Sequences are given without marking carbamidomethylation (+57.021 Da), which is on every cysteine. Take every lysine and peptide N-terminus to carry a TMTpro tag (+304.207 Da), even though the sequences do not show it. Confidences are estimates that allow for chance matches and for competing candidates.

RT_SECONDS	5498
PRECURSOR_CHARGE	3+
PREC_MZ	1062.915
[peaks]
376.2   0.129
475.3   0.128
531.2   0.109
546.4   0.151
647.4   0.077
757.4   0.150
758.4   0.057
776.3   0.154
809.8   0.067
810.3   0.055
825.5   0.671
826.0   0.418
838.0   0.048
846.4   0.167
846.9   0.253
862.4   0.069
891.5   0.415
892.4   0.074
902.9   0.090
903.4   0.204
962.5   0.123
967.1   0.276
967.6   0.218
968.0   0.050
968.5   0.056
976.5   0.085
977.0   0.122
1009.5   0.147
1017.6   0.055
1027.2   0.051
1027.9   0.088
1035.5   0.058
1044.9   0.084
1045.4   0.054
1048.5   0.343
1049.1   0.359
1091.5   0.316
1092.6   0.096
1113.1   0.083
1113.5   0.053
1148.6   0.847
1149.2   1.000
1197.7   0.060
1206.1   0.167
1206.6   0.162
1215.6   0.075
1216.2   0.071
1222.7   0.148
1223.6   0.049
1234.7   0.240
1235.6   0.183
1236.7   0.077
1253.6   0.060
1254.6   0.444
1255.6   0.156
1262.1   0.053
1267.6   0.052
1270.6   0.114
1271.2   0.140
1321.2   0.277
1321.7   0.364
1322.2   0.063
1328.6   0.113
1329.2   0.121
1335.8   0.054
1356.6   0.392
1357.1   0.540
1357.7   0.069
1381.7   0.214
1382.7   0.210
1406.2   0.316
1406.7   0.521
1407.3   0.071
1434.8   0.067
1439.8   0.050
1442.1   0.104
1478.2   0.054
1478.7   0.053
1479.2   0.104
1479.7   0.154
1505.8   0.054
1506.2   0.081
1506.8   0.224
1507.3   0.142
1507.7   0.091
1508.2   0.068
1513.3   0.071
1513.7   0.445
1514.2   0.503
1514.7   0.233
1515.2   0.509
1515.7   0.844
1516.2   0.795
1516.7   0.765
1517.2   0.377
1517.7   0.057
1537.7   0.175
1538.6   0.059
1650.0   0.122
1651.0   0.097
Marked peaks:
b1	376.2
b2	475.3
y5	531.2
b3	546.4
b4	647.4
y7	757.4
b5 or y15²⁺	776.3
y16²⁺	825.5
b6	891.5
b6 13C	892.4
b7	962.5
y19²⁺	967.1
y20²⁺	1048.5
b8	1091.5
b8 13C	1092.6
y21²⁺	1113.1
y22²⁺	1148.6
y23²⁺	1206.1
b21²⁺	1215.6
y12-NH3	1222.7
y12-NH3 13C	1223.6
b9	1254.6
b9 13C	1255.6
y24²⁺	1270.6
y25²⁺	1321.7
b23²⁺	1329.2
y13-NH3	1335.8
y26²⁺	1357.1
y27²⁺	1406.7
b27²⁺	1506.8
b12	1537.7
b12 13C	1538.6
y16	1650.0
y16 13C	1651.0
Peptide candidates:
  AVATEDAEYPADVVVLGIGVRPETALAR, probability 0.90
Chemical formula: C135[13C]7H233N35[15N]2O45; Monoisotopic mass: 3185.7257 Da; Bonds covered: 13 of 27; Neutral mass: 3185.723 Da; Order not fixed by the main ion series: P10-D12, V13-R21, P22-E23, T24-A27

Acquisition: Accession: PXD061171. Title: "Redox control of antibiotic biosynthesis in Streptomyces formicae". Sample source (organism): Streptomyces formicae. The sample: material: whole-cell biomass; medium: SFM agar; time: 5 days growth. Proteolytic enzyme: trypsin. Mass spectrometer Orbitrap Eclipse, fragmentation CID. MS2 resolution: low (0.5 m/z tolerance).